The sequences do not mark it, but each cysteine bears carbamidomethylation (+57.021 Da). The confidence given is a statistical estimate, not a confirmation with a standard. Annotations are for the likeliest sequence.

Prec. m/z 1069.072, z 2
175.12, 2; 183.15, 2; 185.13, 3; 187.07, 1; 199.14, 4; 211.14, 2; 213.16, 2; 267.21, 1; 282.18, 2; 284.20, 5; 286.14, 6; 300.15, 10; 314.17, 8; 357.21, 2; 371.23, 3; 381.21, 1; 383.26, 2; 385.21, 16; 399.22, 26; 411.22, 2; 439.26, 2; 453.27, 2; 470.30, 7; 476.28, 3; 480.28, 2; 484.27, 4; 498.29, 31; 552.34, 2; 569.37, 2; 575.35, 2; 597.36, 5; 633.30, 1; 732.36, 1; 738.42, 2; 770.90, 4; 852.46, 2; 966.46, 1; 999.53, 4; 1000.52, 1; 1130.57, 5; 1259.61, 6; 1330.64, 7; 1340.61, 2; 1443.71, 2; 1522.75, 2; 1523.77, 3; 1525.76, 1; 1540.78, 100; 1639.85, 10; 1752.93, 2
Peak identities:
| m/z | ion |
|---|---|
| 175.12 | y1 +R |
| 476.28 | y4 +STL |
| 575.35 | y5 +V |
| 738.42 | y6 +Y |
| 852.46 | y7 +N |
| 999.53 | y8 +F |
| 1130.57 | y9 +M |
| 1259.61 | y10 +E |
| 1330.64 | y11 +A |
| 1443.71 | y12 +L |
| 1540.78 | y13 +P |
| 770.90 | y13++ |
| 1639.85 | y14 +V |
| 1752.93 | y15 +L |
| 199.14 | b2 +VV |
| 314.17 | b3 +D |
| 385.21 | b4 +A |
| 498.29 | b5 +L |
| 597.36 | b6 +V |
| 1522.75 | y13-H2O |
| 1523.77 | y13-NH3 |
| 480.28 | b5-H2O |
| 357.21 | a4 |
| 470.30 | a5 |
| 569.37 | a6 |
| 183.15 | PL-CO internal |
| 185.13 | AL internal |
| 187.07 | DA internal |
| 211.14 | PL internal |
| 213.16 | LV internal |
| 282.18 | PLA internal |
| 284.20 | ALV internal |
| 286.14 | VDA internal |
| 300.15 | DAL internal |
| 399.22 | VDAL internal |
| 411.22 | PLAE internal |
Best hit: VVDALVPLAEMFNYVSTLR (0.99)
PTMs: none
Molecular formula: C98H157N23O28S
Monoisotopic mass: 2136.1289 Da
Intensity explained: 92%
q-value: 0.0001
Measured neutral mass: 2136.129 Da
Order not shown by the fragments: S16-L18

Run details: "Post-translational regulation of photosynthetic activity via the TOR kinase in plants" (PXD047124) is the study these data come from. The sample analysed here came from Nicotiana benthamiana. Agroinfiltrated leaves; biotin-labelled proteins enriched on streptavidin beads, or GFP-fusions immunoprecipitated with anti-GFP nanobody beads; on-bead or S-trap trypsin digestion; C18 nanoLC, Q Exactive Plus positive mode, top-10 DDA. Sample details: material: leaf; treatment: biotin labelling; time: 2 h; extract: streptavidin enrichment of biotinylated proteins. enzyme=trypsin. Fragmentation by HCD.